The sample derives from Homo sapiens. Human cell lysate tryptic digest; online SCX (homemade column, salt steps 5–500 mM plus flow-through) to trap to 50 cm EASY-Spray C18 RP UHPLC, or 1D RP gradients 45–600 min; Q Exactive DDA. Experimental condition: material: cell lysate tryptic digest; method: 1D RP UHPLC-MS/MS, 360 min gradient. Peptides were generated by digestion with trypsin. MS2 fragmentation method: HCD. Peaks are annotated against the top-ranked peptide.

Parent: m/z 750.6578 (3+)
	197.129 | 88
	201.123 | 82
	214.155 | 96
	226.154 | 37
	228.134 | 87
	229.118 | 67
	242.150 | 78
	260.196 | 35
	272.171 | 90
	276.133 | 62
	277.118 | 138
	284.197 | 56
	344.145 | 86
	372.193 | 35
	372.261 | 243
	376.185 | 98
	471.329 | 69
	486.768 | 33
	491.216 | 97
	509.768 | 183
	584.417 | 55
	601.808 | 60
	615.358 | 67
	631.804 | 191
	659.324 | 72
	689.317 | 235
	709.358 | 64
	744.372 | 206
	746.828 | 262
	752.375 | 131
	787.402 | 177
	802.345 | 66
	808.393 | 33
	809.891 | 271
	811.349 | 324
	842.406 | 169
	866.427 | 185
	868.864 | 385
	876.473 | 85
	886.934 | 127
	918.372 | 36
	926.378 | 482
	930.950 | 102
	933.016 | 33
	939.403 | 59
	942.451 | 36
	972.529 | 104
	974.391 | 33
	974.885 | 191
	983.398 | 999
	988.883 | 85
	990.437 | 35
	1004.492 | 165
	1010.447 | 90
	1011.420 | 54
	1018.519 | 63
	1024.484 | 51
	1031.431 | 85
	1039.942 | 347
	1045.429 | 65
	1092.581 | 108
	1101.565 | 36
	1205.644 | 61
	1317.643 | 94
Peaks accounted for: y2 (272.171); y9 (1018.519); y9^2+ (509.768); y11^2+ (631.804); y12^2+ (689.317); y13^2+ (746.828); y14^2+ (811.349); y15^2+ (868.864); y16^2+ (926.378); y17^2+ (983.398); y18^2+ (1039.942); b3 (284.197); y14-18^2+ (802.345); y17-18^2+ (974.391); y17-17^2+ (974.885); y18-17^2+ (1031.431); int. DL-28 (201.123); int. IN (228.134); int. DL (229.118)
Candidates, best first:
#1 GIINDDEDDEDLMMASGRPR picked at isotope +1, probability 90%
Chemical formula: C89H145N27O37S2
Calculated monoisotopic mass: 2247.9736 Da
Intensity explained: 51%
Bonds covered: 10 of 19